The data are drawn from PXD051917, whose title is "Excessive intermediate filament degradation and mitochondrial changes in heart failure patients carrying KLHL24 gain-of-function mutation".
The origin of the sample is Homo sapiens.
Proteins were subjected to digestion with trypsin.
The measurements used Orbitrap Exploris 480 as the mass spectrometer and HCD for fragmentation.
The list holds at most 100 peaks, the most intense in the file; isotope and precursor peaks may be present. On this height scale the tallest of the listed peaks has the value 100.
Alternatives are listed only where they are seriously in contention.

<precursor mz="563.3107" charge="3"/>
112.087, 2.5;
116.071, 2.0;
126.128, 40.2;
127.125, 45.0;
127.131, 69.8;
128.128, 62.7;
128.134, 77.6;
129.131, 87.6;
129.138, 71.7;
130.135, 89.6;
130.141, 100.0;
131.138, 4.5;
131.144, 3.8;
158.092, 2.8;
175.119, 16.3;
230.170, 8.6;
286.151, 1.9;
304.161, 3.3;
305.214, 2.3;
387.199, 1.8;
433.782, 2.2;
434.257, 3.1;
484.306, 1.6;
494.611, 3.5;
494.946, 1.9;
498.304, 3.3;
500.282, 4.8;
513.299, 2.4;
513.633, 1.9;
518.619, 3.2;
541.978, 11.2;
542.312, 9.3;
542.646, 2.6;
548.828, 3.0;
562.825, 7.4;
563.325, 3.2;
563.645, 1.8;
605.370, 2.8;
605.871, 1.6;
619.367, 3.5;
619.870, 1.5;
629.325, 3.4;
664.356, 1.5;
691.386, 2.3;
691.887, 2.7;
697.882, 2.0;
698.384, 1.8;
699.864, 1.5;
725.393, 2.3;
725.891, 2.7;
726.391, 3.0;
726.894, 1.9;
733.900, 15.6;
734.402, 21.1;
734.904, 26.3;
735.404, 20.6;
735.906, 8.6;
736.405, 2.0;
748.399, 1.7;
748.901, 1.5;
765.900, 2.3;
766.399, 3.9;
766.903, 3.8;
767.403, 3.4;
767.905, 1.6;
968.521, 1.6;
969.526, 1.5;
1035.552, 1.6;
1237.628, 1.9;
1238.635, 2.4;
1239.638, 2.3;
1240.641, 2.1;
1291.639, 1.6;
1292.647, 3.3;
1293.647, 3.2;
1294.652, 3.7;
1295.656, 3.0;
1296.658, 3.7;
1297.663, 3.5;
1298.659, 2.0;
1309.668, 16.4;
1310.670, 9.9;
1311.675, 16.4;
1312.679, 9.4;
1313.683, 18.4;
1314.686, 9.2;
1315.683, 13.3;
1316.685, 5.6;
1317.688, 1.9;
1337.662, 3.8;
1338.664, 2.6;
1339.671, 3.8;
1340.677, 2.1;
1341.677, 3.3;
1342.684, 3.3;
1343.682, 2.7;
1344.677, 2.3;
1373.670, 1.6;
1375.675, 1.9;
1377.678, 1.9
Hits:
  (tmtpro)-EK(tmtpro)EELM(ox)ER (confidence 90%)
PTMs: a TMTpro tag on the N-terminus, a TMTpro tag on K2 and oxidation on M6
Monoisotopic mass: 1686.9108 Da
Residues whose order the peaks leave open: E4-L5
Ion assignments: 130.141 (tag reporter) | 130.135 (tag reporter) | 129.131 (tag reporter) | 128.134 (tag reporter) | 129.138 (tag reporter) | 127.131 (tag reporter) | 128.128 (tag reporter) | 127.125 (tag reporter) | 126.128 (tag reporter) | 175.119 (y1) | 541.978 (precursor-64^3+) | 542.312 (precursor-64^3+ isotope) | 500.282 (y4-64) | 131.138 (tag reporter) | 131.144 (tag reporter) | 619.367 (b5^2+) | 629.325 (y5-64) | 304.161 (y2) | 498.304 (b3^2+) | 434.257 (b1) | 158.092 (y1-17) | 542.646 (precursor-64^3+ 2nd isotope) | 112.087 (R-17 immonium) | 305.214 (tag ion) | 433.782 (b2^2+) | 286.151 (y2-18) | 387.199 (y3-64) | 748.399 (b7-18^2+) | 748.901 (b7-18^2+ isotope) | 619.870 (b5^2+ isotope)